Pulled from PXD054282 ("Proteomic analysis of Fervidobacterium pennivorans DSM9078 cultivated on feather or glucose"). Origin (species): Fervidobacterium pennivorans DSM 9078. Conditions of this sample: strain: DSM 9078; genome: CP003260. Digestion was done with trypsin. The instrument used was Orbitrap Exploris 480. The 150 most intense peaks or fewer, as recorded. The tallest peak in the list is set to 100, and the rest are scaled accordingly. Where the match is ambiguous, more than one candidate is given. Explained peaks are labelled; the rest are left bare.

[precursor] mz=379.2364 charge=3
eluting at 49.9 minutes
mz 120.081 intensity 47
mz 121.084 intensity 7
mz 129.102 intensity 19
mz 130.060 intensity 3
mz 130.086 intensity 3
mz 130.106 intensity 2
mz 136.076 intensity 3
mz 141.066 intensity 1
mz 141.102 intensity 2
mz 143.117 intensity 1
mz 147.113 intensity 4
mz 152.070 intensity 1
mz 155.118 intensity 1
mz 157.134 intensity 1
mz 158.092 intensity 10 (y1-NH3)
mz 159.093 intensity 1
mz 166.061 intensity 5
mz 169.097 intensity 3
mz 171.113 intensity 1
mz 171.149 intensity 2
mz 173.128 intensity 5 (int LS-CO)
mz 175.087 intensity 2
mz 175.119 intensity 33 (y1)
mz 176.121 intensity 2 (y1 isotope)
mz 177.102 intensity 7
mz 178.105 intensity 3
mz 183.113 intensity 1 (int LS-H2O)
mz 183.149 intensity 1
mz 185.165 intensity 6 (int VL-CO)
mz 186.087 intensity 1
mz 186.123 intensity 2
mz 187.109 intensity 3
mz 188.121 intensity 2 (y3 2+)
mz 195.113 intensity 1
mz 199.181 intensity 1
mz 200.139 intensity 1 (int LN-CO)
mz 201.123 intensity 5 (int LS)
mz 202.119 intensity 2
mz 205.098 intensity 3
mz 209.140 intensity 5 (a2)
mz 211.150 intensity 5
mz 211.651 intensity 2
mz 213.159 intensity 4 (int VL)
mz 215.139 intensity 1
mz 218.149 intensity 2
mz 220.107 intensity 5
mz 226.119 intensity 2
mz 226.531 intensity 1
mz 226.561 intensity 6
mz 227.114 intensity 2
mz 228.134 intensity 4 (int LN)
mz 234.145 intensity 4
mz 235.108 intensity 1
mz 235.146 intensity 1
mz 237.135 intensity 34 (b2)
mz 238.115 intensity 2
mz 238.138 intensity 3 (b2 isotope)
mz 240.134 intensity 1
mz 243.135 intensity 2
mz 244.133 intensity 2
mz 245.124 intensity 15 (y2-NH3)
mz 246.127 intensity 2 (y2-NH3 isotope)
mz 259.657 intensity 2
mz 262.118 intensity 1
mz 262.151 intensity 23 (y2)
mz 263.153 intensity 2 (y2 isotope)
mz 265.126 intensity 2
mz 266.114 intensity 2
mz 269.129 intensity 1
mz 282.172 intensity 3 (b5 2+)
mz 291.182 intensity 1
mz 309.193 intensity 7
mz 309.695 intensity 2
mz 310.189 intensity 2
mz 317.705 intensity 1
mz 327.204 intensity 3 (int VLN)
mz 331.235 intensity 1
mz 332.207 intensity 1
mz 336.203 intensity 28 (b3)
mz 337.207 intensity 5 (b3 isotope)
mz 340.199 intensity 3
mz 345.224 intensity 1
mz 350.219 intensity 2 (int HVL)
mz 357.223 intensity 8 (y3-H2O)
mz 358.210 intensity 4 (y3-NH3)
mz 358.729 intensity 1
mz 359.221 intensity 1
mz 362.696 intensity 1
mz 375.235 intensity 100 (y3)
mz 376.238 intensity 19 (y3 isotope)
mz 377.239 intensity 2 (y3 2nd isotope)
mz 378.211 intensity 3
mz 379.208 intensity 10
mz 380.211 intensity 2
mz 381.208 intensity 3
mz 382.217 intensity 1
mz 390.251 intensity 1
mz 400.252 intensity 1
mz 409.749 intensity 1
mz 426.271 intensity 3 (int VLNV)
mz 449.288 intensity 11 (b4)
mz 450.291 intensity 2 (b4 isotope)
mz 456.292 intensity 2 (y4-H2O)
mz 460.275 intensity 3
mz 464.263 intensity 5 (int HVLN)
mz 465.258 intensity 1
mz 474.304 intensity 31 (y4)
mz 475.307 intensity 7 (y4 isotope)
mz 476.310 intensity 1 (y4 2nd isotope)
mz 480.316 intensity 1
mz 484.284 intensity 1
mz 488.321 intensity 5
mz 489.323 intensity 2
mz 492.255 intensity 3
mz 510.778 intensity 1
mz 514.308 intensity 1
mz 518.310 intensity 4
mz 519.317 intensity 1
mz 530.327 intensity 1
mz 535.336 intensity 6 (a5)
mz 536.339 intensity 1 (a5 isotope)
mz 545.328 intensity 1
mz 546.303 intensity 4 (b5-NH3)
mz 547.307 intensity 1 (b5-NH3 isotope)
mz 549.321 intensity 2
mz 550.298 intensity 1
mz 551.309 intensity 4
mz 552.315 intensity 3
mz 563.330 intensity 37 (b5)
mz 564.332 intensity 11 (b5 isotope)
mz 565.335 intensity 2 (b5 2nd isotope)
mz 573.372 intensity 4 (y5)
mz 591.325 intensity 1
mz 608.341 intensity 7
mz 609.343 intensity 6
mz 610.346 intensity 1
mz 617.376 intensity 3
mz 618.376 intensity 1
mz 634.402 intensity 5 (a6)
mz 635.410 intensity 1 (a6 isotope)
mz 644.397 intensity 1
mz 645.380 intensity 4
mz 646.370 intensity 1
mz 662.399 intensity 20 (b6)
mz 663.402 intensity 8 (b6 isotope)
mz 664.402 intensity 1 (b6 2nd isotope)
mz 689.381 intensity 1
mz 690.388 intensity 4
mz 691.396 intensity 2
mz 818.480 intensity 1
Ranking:
#1 VHVLNVVLSR (99%)
PTMs: none | Elemental formula: C51H90N16O13 | Cleavages seen: 8 of 9 | Source protein: Cobalamin binding protein (Ferpe_1994, H9UEU9) | Position in protein: 310-319 | Precursor neutral mass: 1134.687 Da | Order not shown by the fragments: V1-H2